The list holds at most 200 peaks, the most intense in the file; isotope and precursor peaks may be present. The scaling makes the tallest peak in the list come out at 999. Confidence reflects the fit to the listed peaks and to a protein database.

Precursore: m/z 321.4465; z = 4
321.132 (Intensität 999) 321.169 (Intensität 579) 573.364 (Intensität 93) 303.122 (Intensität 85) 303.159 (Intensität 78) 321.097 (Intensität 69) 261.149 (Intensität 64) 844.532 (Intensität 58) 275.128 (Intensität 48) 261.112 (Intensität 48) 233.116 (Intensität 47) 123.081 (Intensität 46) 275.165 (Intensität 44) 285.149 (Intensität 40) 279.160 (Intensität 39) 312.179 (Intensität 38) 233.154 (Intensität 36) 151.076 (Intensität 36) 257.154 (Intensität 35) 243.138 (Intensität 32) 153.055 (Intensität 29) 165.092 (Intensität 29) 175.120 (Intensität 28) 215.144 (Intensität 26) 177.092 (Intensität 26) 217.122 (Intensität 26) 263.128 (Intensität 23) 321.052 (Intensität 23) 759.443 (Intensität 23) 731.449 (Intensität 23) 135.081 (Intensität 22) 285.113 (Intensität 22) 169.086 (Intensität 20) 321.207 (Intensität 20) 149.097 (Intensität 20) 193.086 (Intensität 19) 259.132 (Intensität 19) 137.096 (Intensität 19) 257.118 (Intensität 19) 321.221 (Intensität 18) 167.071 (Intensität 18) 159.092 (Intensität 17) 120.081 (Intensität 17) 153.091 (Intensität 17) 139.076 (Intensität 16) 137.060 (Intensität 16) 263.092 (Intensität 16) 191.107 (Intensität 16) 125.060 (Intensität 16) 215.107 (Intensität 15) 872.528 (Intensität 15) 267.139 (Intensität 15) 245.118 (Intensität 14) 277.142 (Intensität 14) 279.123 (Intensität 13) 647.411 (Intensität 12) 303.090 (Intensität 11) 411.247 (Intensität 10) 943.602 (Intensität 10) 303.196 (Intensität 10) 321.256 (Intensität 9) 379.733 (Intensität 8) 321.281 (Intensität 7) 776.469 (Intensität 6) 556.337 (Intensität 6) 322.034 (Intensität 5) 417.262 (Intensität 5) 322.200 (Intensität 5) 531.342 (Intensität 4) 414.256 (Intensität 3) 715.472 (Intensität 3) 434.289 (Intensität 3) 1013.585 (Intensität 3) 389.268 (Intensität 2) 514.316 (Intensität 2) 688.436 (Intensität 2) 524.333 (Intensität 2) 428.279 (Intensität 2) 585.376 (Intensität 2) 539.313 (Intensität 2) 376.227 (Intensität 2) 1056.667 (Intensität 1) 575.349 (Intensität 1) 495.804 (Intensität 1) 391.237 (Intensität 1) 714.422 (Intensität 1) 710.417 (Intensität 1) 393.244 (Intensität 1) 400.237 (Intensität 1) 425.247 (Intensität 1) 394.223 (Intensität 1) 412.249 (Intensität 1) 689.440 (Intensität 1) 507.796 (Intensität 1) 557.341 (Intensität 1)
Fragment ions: 175.120 [y1], 312.179 [y2], 411.247 [y3], 524.333 [y4], 710.417 [y5], 1013.585 [y7], 376.227 [y8+++], 417.262 [b3], 573.364 [b4], 759.443 [b5], 872.528 [b6], 394.223 [y3-NH3], 425.247 [y6-NH3++], 400.237 [b3-NH3], 556.337 [b4-NH3], 389.268 [a3], 731.449 [a5], 844.532 [a6], 120.081 [Imm-F], 159.092 [Imm-W], 412.249 [y3 M+1], 557.341 [b4-NH3 M+1]
Shortlist:
- RLFRWLVHR (99%)
Formula: C61H95N21O10
Precursor mass error: -0.1 ppm
Explained intensity: 10%
Backbone bonds with an ion: 8 of 8
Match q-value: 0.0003
Protein match: Myosin-10 (MYH10, P35580)
Location: 431-439
Observed mass: 1281.757 Da

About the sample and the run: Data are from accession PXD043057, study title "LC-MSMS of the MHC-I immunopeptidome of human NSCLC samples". The sample was taken from Homo sapiens. No digest: the peptides were measured without adding a protease. Analysis was carried out on orbitrap.